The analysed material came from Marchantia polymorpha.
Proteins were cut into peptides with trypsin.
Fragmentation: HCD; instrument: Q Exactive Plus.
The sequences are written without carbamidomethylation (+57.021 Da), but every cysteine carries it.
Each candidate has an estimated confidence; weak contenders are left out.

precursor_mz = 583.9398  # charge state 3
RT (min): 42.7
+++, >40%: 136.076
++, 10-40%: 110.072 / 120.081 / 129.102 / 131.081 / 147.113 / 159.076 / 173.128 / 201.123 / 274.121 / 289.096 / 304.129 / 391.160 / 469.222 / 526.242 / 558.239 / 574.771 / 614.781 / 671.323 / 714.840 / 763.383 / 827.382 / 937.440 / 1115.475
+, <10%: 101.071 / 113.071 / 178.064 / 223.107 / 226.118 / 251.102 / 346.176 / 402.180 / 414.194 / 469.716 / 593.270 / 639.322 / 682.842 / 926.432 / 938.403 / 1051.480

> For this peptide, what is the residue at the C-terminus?
K, that is, lysine.

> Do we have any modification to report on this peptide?
Yes, the peptide carries oxidation on M15.

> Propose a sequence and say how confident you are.
GTYSIICQPHANGGM[Oxidation]K
Estimated confidence: 99%
Lower-ranked matches: nothing close

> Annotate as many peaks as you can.
101.071 is imm Q, 110.072 is imm H, 129.102 is y1-18, 131.081 is a2, 136.076 is imm Y, 147.113 is y1, 159.076 is b2, 173.128 is int(SI-28), 201.123 is int(SI), 223.107 is int(YS-28), 226.118 is int(QP), 251.102 is int(YS), 274.121 is int(IC), 289.096 is int(CQ), 304.129 is b3-18, 391.160 is b4-18, 402.180 is int(ICQ), 414.194 is y8(2+), 526.242 is y10-64(2+), 558.239 is y10(2+), 593.270 is y6, 639.322 is y12-64(2+), 671.323 is y12(2+), 682.842 is y13-64(2+), 714.840 is y13(2+), 763.383 is y8-64, 827.382 is y8, 1115.475 is y10

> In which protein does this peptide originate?
Plastocyanin (AXG93_1520s1210, A0A176VHA0), residues 239 to 254 (other genes whose proteins hold it: 1).